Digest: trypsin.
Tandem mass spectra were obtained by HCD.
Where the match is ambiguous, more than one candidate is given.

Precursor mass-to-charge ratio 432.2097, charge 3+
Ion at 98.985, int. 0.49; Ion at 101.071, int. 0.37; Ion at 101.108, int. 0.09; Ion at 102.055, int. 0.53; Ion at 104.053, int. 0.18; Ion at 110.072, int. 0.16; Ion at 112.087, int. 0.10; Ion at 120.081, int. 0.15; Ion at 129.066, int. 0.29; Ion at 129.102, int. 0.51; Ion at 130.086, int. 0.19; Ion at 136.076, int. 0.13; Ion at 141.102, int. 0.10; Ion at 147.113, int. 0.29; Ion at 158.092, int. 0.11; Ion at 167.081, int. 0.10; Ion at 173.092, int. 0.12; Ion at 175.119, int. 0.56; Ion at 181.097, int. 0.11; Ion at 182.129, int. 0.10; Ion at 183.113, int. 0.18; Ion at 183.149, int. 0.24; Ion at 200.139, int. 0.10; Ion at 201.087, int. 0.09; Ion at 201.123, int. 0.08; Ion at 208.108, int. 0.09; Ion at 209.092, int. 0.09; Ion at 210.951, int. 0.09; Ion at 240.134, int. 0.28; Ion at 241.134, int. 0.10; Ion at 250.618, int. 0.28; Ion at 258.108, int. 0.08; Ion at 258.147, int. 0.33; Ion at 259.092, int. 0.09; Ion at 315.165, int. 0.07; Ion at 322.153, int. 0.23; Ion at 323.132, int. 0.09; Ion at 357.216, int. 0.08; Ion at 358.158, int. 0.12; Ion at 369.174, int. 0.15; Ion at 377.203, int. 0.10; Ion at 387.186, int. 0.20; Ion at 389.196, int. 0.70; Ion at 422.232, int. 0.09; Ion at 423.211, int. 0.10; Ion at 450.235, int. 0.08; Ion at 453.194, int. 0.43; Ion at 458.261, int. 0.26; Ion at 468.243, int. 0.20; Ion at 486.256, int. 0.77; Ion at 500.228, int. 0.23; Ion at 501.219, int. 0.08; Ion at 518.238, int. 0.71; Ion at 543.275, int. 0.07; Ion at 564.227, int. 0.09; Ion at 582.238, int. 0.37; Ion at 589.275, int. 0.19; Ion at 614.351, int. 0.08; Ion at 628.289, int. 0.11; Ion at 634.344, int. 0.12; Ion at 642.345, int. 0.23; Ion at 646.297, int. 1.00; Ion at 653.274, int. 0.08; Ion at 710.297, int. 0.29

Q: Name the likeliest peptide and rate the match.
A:
- KEEVVGAEMM(+15.99)R (95%)
- KEEVVGAEM(+15.99)MR (5%)
Positional isomers that this scan does not fully resolve.

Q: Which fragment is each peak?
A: {"a1": 101.108, "imm(E)": 102.055, "imm(M)": 104.053, "imm(R-NH3)": 112.087, "y1-NH3": 158.092, "y1": 175.119, "b2-H2O": 240.134, "int. GAE": 258.108, "b2": 258.147, "y2": 322.153, "int. EEV": 358.158, "b3-H2O": 369.174, "b3": 387.186, "y3-CH4SO": 389.196, "y3": 453.194, "a4": 458.261, "b4-H2O": 468.243, "b4": 486.256, "y4-CH4SO": 518.238, "y4-H2O": 564.227, "y4": 582.238, "y5-CH4SO": 589.275, "a6": 614.351, "b6": 642.345, "y6-CH4SO": 646.297, "y5": 653.274, "y6": 710.297}

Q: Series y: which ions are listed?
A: y1, y2, y3, y4, y5 and y6.

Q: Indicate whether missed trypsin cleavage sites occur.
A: 1, C-terminal to K1.

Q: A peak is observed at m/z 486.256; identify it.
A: Peak at m/z 486.256, assigned b4: the first 4 residues (KEEV), charge 1+.

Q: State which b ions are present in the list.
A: b2, b3, b4 and b6.